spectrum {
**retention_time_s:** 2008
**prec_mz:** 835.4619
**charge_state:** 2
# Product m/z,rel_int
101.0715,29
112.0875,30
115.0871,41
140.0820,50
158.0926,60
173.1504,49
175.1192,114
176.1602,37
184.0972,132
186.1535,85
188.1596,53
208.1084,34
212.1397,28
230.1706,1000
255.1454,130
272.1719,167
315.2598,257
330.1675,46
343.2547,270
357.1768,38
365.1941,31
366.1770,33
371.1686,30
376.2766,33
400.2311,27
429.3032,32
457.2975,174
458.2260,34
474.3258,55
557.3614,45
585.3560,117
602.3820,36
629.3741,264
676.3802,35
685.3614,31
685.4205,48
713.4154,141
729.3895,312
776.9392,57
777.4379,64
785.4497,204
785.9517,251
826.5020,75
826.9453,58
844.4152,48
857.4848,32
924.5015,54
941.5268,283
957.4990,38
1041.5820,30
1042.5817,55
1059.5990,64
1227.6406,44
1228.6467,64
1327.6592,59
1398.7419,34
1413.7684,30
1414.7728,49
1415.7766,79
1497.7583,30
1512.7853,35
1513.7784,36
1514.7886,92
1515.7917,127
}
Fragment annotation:
- 175.1192: y1
- 272.1719: y2
- 400.2311: y3
- 729.3895: y5
- 365.1941: y5^2+
- 844.4152: y6
- 957.4990: y7
- 1327.6592: y10
- 343.2547: b1
- 457.2975: b2
- 585.3560: b3
- 713.4154: b4
- 826.5020: b5
- 941.5268: b6
- 1042.5817: b7
- 1398.7419: b9
- 158.0926: y1-NH3
- 255.1454: y2-NH3
- 924.5015: b6-NH3
- 315.2598: a1
- 429.3032: a2
- 557.3614: a3
- 685.4205: a4
- 826.9453: precursor-NH3^2+
- 330.1675: int TK[Succinyl]
- 357.1768: int K[Succinyl]Q
- 371.1686: int NQQ
- 458.2260: int TK[Succinyl]Q
- 101.0715: Imm-Q
- 112.0875: Imm-R-NH3
- 230.1706: whole tag
Proposed sequence: [TMT6plex]-INQQLDTK[Succinyl]QPR - fairly high, 90%
Modified residues: a TMT 6/10/11-plex tag on the N-terminus and succinylation on K8
Elemental formula: C68[13C]4H121N20[15N]O24
Error: +5.7 ppm
Bond coverage: 10 of 10
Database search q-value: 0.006
Residues the ladder does not order: none

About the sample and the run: Sample species: Mus musculus. Recorded for this sample: strain: C57BL/6 background; material: tibialis anterior muscle; health: mixed: healthy and Duchenne muscular dystrophy models; time: 16 weeks of age; multiplexed genotypes: wild type, mdx, mdx52 (3 mice each); fraction: IEF fraction 41. Digestion protease: trypsin. The mass spectrometer used was Q Exactive, with HCD as the fragmentation method.